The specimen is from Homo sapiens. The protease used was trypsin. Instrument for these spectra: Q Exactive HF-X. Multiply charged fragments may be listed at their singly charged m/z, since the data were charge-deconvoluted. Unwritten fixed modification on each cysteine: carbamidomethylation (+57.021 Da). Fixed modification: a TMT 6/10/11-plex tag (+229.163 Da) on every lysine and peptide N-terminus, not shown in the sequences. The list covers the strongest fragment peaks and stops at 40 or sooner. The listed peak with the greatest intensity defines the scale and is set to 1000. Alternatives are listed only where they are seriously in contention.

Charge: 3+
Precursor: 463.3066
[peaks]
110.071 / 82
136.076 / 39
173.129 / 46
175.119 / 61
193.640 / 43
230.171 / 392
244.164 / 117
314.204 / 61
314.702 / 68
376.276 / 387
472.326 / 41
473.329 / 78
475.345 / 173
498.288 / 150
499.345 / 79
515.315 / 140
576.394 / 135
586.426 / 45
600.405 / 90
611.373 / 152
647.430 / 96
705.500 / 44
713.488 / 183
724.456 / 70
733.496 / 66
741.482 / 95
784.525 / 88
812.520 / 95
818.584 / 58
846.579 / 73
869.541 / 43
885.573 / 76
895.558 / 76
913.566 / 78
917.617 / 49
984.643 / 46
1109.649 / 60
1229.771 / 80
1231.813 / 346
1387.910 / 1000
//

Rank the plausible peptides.
RELLATVK
How sure: near certain, 99%

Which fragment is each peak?
376.276,y1+
475.345,y2+
576.394,y3+
647.430,y4+
193.640,b1++
515.315,b2+
314.702,b3++
741.482,b4+
812.520,b5+
913.566,b6+
498.288,b2-NH3+
611.373,b3-NH3+
724.456,b4-NH3+
895.558,b6-H2O+
600.405,a3+
713.488,a4+
784.525,a5+
885.573,a6+
1387.910,prec+
230.171,cleaved tag